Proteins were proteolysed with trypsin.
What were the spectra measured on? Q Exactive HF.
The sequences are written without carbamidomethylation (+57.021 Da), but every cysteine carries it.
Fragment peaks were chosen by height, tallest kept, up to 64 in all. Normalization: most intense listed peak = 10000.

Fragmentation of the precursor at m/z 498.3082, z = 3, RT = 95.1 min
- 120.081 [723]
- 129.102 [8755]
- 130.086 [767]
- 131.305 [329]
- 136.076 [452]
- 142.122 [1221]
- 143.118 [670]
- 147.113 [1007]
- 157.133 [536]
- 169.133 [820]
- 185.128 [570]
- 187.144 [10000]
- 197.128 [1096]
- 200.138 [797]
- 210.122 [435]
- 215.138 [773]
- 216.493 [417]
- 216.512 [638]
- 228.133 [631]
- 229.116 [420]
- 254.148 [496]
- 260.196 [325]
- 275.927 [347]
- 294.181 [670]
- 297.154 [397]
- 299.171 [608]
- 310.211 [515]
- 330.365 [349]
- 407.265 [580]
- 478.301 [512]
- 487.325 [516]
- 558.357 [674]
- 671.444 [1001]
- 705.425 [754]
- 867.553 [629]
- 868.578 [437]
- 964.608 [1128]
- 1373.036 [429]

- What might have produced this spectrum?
  TIDAKPPVLALNIK
Estimated confidence: 99%
Could also be: none

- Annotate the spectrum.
  - 187.14: a2
- 129.10: y1-H2O
- 964.61: y9
- 197.13: b2-H2O
- 147.11: y1
- 671.44: y6
- 200.14: int. AK
- 215.14: b2
- 130.09: y1-NH3
- 558.36: y5
- 294.18: int. PPV
- 228.13: int. LN
- 867.55: y8
- 299.17: int. ALN
- 407.27: int. PPVL
- 185.13: int. LA
- 157.13: int. LA-CO
- 487.33: y4
- 310.21: int. PVL
- 478.30: int. PPVLA
- 229.12: int. ID
- 260.20: y2